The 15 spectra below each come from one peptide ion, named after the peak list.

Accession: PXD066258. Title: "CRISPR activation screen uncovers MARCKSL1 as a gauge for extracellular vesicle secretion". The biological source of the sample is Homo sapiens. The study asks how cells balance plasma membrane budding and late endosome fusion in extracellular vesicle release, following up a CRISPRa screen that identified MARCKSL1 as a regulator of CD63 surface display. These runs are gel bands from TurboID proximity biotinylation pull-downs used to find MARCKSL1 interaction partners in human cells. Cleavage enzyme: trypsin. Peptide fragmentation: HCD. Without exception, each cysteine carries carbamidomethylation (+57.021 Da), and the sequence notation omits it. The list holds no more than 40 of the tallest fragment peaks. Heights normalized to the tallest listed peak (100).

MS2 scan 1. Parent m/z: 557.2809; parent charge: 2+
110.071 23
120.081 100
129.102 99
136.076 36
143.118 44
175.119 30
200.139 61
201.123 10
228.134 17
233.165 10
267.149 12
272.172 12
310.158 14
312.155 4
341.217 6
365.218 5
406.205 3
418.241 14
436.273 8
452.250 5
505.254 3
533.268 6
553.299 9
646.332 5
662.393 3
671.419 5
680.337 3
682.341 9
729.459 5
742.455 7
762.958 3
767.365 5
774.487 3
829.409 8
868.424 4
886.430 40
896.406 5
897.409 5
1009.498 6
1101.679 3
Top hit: NLGFETSAFK
Reliability: 99%
PTMs: none
Chemical formula: C51H76N12O16
Calculated monoisotopic mass: 1112.5502 Da
Assigned peaks: [(120.081, "imm(F)"), (129.102, "y1-H2O"), (200.139, "a2"), (228.134, "b2"), (365.218, "y3"), (406.205, "y7-H2O²⁺"), (452.250, "y4"), (553.299, "y5"), (682.341, "y6"), (829.409, "y7"), (868.424, "y8-H2O"), (886.430, "y8")]

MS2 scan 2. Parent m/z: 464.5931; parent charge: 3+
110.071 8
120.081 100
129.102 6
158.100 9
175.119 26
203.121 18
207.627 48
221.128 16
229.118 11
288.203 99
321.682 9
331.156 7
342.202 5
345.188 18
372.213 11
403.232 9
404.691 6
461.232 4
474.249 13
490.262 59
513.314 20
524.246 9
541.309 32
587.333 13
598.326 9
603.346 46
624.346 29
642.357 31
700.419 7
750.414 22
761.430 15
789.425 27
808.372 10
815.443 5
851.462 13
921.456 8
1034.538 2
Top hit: TRSPVTFLSDLR
Reliability: 99%
PTMs: none
Chemical formula: C61H102N18O19
Calculated monoisotopic mass: 1390.7569 Da
Assigned peaks: [(120.081, "imm(F)"), (175.119, "y1"), (229.118, "internal-DL"), (288.203, "y2"), (321.682, "b6²⁺"), (345.188, "b3"), (403.232, "y3"), (490.262, "y4"), (513.314, "a5"), (541.309, "b5"), (603.346, "y5"), (624.346, "b6-H2O"), (642.357, "b6"), (750.414, "y6"), (761.430, "a7"), (789.425, "b7"), (851.462, "y7")]

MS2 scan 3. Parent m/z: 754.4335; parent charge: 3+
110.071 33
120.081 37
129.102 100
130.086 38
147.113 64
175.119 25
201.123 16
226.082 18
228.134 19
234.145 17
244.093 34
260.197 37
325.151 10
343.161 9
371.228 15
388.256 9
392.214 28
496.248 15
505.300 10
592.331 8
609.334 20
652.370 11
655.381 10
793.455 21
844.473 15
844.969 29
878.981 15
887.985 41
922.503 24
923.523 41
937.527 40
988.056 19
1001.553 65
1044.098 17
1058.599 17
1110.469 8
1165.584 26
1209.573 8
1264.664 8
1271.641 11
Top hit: WIRDALRPPLQNINSVQLK
Reliability: 90%
PTMs: none
Chemical formula: C102H169N31O27
Calculated monoisotopic mass: 2260.2804 Da
Assigned peaks: [(129.102, "y1-H2O"), (130.086, "y1-NH3"), (147.113, "y1"), (260.197, "y2"), (371.228, "y3-NH3"), (388.256, "y3"), (844.473, "b14²⁺"), (844.969, "b14²⁺ M+1"), (878.981, "b15-H2O²⁺"), (887.985, "b15²⁺"), (937.527, "b16²⁺"), (1001.553, "b17²⁺")]

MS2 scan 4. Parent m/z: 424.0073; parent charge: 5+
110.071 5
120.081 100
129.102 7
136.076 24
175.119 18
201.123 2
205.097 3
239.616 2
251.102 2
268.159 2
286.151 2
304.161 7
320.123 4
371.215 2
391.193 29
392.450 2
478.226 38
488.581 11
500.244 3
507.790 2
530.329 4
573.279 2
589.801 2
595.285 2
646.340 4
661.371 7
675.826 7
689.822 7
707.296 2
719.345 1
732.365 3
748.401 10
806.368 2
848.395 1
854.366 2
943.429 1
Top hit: FGDYNKEVHKSGYLSSER
Reliability: 90%
PTMs: none
Chemical formula: C93H138N26O31
Calculated monoisotopic mass: 2115.0021 Da
Assigned peaks: [(110.071, "imm(H)"), (120.081, "imm(F)"), (136.076, "imm(Y)"), (175.119, "y1"), (201.123, "internal-LS"), (205.097, "b2"), (239.616, "y4²⁺"), (286.151, "y2-H2O"), (304.161, "y2"), (320.123, "b3"), (391.193, "y3"), (478.226, "y4"), (854.366, "b7")]

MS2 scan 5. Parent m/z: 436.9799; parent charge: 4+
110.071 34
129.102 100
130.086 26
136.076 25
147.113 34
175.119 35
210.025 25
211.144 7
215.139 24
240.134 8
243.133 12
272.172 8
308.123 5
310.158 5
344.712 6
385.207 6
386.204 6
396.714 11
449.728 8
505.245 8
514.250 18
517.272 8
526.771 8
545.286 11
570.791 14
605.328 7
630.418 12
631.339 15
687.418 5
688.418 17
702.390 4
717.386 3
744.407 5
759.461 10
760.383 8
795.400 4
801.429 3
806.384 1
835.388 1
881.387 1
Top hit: KYAELLEEHRNSQK
Reliability: 90%
PTMs: none
Chemical formula: C75H121N23O25
Calculated monoisotopic mass: 1743.8904 Da
Assigned peaks: [(110.071, "imm(H)"), (129.102, "y1-H2O"), (130.086, "y1-NH3"), (136.076, "imm(Y)"), (147.113, "y1"), (385.207, "y6²⁺"), (449.728, "y7²⁺"), (505.245, "y8-H2O²⁺"), (514.250, "y8²⁺"), (570.791, "y9²⁺"), (605.328, "b5")]

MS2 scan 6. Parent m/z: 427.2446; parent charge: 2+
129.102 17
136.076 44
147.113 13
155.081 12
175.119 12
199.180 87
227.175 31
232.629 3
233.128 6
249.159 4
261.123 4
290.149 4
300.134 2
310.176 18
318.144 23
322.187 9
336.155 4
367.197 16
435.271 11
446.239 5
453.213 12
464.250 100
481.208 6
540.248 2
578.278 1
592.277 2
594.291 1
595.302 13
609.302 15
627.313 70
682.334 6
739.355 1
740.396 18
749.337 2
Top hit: LLYPGYK
Reliability: 99%
PTMs: none
Chemical formula: C43H64N8O10
Calculated monoisotopic mass: 852.4745 Da
Assigned peaks: [(129.102, "y1-H2O"), (136.076, "imm(Y)"), (147.113, "y1"), (155.081, "internal-PG"), (199.180, "a2"), (227.175, "b2"), (232.629, "y4²⁺"), (233.128, "internal-YP-CO"), (261.123, "internal-YP"), (310.176, "y2"), (318.144, "internal-YPG"), (367.197, "y3"), (446.239, "y4-H2O"), (464.250, "y4"), (481.208, "internal-YPGY"), (627.313, "y5"), (740.396, "y6")]

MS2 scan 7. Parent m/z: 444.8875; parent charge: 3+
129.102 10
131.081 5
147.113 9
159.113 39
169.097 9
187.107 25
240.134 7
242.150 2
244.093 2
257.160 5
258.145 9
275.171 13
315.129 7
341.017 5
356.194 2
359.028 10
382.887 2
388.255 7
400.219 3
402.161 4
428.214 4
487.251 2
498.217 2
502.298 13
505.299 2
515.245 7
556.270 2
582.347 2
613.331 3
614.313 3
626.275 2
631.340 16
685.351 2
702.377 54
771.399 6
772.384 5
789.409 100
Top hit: KEQFDRHMNK
Reliability: 90%
PTMs: none
Chemical formula: C56H89N19O17S
Calculated monoisotopic mass: 1331.6405 Da
Assigned peaks: [(129.102, "y1-H2O"), (131.081, "y2²⁺"), (147.113, "y1"), (240.134, "b2-H2O"), (258.145, "b2"), (685.351, "y5")]

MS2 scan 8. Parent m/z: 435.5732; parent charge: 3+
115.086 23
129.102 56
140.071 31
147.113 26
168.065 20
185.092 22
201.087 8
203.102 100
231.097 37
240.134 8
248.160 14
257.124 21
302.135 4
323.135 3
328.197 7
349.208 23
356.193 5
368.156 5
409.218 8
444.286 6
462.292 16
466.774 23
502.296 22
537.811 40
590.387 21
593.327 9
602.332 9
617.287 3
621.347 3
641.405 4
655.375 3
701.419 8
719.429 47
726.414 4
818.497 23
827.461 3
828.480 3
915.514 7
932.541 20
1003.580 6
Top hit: TEAANVEKITTK
Reliability: 99%
PTMs: none
Chemical formula: C55H97N15O21
Calculated monoisotopic mass: 1303.6983 Da
Assigned peaks: [(129.102, "y1-H2O"), (147.113, "y1"), (201.087, "internal-EA"), (203.102, "a2"), (231.097, "b2"), (248.160, "y2"), (257.124, "internal-AAN"), (302.135, "b3"), (349.208, "y3"), (356.193, "internal-AANV"), (444.286, "y4-H2O"), (462.292, "y4"), (466.774, "y8²⁺"), (502.296, "y9²⁺"), (537.811, "y10²⁺"), (590.387, "y5"), (593.327, "y11-H2O²⁺"), (602.332, "y11²⁺"), (701.419, "y6-H2O"), (719.429, "y6"), (818.497, "y7"), (915.514, "y8-NH3"), (932.541, "y8"), (1003.580, "y9")]

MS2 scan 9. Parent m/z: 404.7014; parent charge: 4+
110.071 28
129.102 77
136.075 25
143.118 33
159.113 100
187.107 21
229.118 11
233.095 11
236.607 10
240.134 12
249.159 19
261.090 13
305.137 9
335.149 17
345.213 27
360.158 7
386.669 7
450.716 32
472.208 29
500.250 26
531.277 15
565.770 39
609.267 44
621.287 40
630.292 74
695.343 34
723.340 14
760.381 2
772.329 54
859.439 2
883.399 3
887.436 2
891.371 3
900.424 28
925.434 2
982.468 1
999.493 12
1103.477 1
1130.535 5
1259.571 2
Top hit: VASVEMVKYHHCR
Reliability: 99%
PTMs: only the fixed ones
Chemical formula: C69H110N22O19S2
Calculated monoisotopic mass: 1614.7759 Da
Assigned peaks: [(110.071, "imm(H)"), (136.075, "imm(Y)"), (143.118, "a2"), (159.113, "internal-SV-CO"), (187.107, "internal-SV"), (229.118, "internal-VE"), (233.095, "internal-EM-CO"), (236.607, "y3²⁺"), (240.134, "b3-H2O"), (261.090, "internal-EM"), (305.137, "y4²⁺"), (335.149, "y2"), (360.158, "internal-VEM"), (386.669, "y5²⁺"), (450.716, "y6²⁺"), (472.208, "y3"), (500.250, "y7²⁺"), (565.770, "y8²⁺"), (609.267, "y4"), (621.287, "y9-H2O²⁺"), (630.292, "y9²⁺"), (723.340, "y11²⁺"), (772.329, "y5"), (883.399, "y6-NH3"), (900.424, "y6"), (982.468, "y7-NH3"), (999.493, "y7"), (1130.535, "y8"), (1259.571, "y9")]

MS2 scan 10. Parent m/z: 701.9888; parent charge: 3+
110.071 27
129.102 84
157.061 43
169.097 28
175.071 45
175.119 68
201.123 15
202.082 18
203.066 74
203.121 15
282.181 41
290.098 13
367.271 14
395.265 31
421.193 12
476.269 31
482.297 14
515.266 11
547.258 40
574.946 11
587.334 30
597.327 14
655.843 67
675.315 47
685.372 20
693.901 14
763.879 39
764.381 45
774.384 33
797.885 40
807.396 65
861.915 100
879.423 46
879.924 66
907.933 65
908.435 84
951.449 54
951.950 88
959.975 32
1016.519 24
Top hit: SDSGGSSSEPFDRHAPAMLR
Reliability: 90%
PTMs: none
Chemical formula: C86H134N28O32S
Calculated monoisotopic mass: 2102.9440 Da
Assigned peaks: [(110.071, "imm(H)"), (175.071, "a2"), (175.119, "y1"), (202.082, "internal-SGG"), (203.066, "b2"), (290.098, "b3"), (476.269, "y8²⁺"), (587.334, "y5"), (655.843, "y11²⁺"), (763.879, "y13²⁺"), (764.381, "y13²⁺ M+1"), (807.396, "y14²⁺"), (879.423, "y16²⁺"), (879.924, "y16²⁺ M+1"), (907.933, "y17²⁺"), (908.435, "y17²⁺ M+1"), (951.449, "y18²⁺"), (951.950, "y18²⁺ M+1")]

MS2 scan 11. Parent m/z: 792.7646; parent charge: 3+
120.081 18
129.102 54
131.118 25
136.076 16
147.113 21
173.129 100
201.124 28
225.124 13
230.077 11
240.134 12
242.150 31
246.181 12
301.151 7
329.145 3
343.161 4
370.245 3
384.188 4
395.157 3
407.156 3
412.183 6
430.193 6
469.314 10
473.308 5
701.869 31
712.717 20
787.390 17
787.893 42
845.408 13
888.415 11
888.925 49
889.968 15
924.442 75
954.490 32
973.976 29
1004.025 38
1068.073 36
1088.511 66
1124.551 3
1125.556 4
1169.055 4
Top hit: LQKVETEIQRVSEAYENLVK
Reliability: 90%
PTMs: none
Chemical formula: C104H174N28O35
Calculated monoisotopic mass: 2375.2696 Da
Assigned peaks: [(129.102, "y1-H2O"), (136.076, "imm(Y)"), (147.113, "y1"), (225.124, "b2-NH3"), (242.150, "b2"), (246.181, "y2"), (370.245, "b3"), (407.156, "internal-YEN"), (469.314, "b4"), (473.308, "y4"), (889.968, "y15²⁺"), (954.490, "y16²⁺"), (1004.025, "y17²⁺"), (1068.073, "y18²⁺")]

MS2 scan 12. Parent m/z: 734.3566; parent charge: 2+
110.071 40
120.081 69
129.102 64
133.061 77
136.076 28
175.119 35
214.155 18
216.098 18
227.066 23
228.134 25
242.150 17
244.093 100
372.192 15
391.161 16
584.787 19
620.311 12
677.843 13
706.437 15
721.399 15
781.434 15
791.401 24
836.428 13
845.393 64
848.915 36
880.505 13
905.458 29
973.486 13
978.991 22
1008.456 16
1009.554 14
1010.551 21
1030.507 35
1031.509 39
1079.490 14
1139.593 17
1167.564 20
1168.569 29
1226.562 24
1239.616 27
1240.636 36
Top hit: QLFAYPGCDAGIR
Reliability: 90%
PTMs: only the fixed ones
Chemical formula: C65H98N18O19S
Calculated monoisotopic mass: 1466.6976 Da
Assigned peaks: [(120.081, "imm(F)"), (136.076, "imm(Y)"), (175.119, "y1"), (214.155, "a2"), (242.150, "b2"), (244.093, "internal-DAG"), (372.192, "b3-NH3"), (845.393, "y8"), (1008.456, "y9"), (1079.490, "y10"), (1226.562, "y11")]

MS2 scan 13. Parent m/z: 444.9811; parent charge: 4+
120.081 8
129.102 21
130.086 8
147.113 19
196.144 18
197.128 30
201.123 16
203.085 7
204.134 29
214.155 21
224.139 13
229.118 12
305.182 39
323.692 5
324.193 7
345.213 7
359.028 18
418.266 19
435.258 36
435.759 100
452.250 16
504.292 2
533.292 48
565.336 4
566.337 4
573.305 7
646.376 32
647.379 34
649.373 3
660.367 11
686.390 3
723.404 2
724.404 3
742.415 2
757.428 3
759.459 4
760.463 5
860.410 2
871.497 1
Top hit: LASDESLWQTLDLTGK
Reliability: 90%
PTMs: none
Chemical formula: C78H125N19O28
Calculated monoisotopic mass: 1775.8941 Da
Assigned peaks: [(129.102, "y1-H2O"), (130.086, "y1-NH3"), (147.113, "y1"), (201.123, "y4-NH3²⁺"), (204.134, "y2"), (305.182, "y3"), (323.692, "y6²⁺"), (418.266, "y4"), (533.292, "y5"), (646.376, "y6")]

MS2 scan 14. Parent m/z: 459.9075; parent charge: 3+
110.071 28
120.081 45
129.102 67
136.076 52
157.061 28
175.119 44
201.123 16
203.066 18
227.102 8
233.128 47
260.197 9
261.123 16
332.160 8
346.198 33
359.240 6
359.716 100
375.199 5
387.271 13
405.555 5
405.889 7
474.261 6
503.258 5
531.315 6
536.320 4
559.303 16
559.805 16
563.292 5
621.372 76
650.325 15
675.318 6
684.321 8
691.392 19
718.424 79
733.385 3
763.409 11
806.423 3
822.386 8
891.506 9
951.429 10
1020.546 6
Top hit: YPPEKLFQAER
Reliability: 90%
PTMs: none
Chemical formula: C64H96N16O18
Calculated monoisotopic mass: 1376.7089 Da
Assigned peaks: [(120.081, "imm(F)"), (136.076, "imm(Y)"), (175.119, "y1"), (233.128, "a2"), (261.123, "b2"), (375.199, "y3"), (405.555, "y10³⁺"), (405.889, "y10³⁺ M+1"), (503.258, "y4"), (559.303, "y9²⁺"), (559.805, "y9²⁺ M+1"), (650.325, "y5"), (763.409, "y6"), (891.506, "y7"), (1020.546, "y8")]

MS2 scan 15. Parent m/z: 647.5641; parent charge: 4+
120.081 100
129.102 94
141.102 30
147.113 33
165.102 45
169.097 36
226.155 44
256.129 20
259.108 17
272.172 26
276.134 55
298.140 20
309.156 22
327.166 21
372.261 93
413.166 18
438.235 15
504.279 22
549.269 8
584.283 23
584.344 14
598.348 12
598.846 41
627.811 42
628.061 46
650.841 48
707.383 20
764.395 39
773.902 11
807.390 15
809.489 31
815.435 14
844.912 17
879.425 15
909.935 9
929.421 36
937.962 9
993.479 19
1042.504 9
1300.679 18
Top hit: FQPASAPAEDCISSSTEPKPDPKK
Reliability: 90%
PTMs: only the fixed ones
Chemical formula: C111H175N29O40S
Calculated monoisotopic mass: 2586.2272 Da
Assigned peaks: [(120.081, "imm(F)"), (129.102, "y1-H2O"), (141.102, "internal-PA-CO"), (147.113, "y1"), (169.097, "internal-PA"), (226.155, "internal-PK"), (256.129, "internal-PAS"), (259.108, "b2-NH3"), (276.134, "b2"), (298.140, "internal-PAE"), (327.166, "internal-PASA"), (372.261, "y3"), (413.166, "internal-PAED"), (438.235, "internal-PKPD"), (584.283, "b6-H2O"), (584.344, "y5"), (650.841, "y12²⁺"), (707.383, "y13²⁺"), (809.489, "y7"), (844.912, "y15²⁺"), (993.479, "y18²⁺"), (1300.679, "y12")]